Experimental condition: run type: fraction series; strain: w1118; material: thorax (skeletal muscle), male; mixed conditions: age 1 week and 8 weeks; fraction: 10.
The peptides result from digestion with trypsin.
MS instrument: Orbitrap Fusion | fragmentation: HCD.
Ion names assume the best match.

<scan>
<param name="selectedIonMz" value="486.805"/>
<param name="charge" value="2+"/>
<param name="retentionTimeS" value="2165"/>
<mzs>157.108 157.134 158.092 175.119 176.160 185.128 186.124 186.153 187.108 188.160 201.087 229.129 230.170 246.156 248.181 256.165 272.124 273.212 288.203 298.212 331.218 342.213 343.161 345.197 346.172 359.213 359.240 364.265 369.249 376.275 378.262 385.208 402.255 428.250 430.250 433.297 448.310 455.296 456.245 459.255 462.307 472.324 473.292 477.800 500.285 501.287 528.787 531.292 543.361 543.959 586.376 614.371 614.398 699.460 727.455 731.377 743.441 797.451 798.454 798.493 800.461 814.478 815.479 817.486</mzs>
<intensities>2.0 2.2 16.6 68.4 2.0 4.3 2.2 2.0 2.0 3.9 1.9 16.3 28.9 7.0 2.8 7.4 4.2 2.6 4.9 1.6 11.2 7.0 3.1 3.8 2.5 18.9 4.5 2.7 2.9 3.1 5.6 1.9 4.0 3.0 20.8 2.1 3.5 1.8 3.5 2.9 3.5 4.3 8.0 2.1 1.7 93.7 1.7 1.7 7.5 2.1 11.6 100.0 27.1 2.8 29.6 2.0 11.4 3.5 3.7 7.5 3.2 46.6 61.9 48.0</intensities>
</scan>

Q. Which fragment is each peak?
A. 175.119 [y1], 246.156 [y2], 359.240 [y3], 472.324 [y4], 543.361 [y5], 614.398 [y6], 359.213 [b1], 430.250 [b2], 501.287 [b3], 614.371 [b4], 727.455 [b5], 798.493 [b6], 157.108 [y1-H2O], 158.092 [y1-NH3], 229.129 [y2-NH3], 342.213 [y3-NH3], 455.296 [y4-NH3], 331.218 [a1], 402.255 [a2], 473.292 [a3], 586.376 [a4], 699.460 [a5], 477.800 [prec-H2O++], 157.134 [internal AI-CO], 185.128 [internal AI], 256.165 [internal AAI], 298.212 [internal AII], 369.249 [internal AAII], 230.170 [whole tag]

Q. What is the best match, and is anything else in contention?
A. [+229.1629]-EAAIIAR
Assignment confidence: confident

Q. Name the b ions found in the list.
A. b1, b2, b3, b4, b5 and b6.

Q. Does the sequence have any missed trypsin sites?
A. No.

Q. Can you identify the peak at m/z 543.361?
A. m/z 543.361 is due to y5, that is, the last 5 residues (AIIAR), charge 1+.

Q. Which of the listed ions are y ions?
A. y1, y2, y3, y4, y5 and y6.